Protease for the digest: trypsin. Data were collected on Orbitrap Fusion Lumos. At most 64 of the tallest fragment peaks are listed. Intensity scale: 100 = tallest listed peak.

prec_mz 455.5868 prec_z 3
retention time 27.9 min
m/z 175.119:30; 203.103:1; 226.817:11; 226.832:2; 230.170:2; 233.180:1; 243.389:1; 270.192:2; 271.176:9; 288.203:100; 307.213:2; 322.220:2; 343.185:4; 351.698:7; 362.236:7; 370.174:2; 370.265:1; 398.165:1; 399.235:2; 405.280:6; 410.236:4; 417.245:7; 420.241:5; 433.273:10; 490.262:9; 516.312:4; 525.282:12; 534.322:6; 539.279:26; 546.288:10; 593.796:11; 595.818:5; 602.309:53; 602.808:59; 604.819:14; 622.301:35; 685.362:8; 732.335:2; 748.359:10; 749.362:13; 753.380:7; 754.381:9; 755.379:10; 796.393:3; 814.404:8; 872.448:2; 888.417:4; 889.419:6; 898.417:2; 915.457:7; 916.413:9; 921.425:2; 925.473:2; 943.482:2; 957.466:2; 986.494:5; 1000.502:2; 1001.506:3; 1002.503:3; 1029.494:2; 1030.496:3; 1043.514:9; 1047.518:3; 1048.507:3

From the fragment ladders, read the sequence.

The precursor, m/z 455.5868 with charge state 3+, has neutral mass 1363.739 Da.

Take water plus a proton (19.018) as the start and read the y series from the C-terminus:
y1 175.119: +156.101 = R
y2 288.203: +113.084 = L/I
y3 417.245: +129.042 = E
y4 546.288: +129.043 = E
Going from the last y ion to the whole peptide (MH+): 818.46 = an unread stretch

We read the b series from the N-terminus, starting from a proton (1.007):
b1 362.236: +361.229 = G with the terminal +304.21
b2 433.273: +71.037 = A
b3 534.322: +101.049 = T

b 534.322 plus y 546.288 differs from the neutral mass plus two protons by 285.14 = maybe E + R, or V + W; order not shown

Combined: [TMTpro]-GAT<285.14>EELR. These steps give only the mass of each gap. Read L as L or I.

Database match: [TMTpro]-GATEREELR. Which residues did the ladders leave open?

The gap of 285.14 is ER, calculated 285.144.
Whole peptide: calculated 1363.738 Da, measured 1363.739.

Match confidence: 99%
What each peak is:
m/z 175.119: y1
m/z 270.192: y2-H2O
m/z 271.176: y2-NH3
m/z 288.203: y2
m/z 343.185: y5-NH3^2
m/z 351.698: y5^2
m/z 362.236: b1
m/z 399.235: y3-H2O
m/z 405.280: a2
m/z 410.236: b5^2
m/z 417.245: y3
m/z 433.273: b2
m/z 516.312: b3-H2O
m/z 534.322: b3
m/z 539.279: b7^2
m/z 546.288: y4
m/z 595.818: b8^2
m/z 685.362: y5-NH3
m/z 814.404: y6-NH3
m/z 915.457: y7-NH3
m/z 986.494: y8-NH3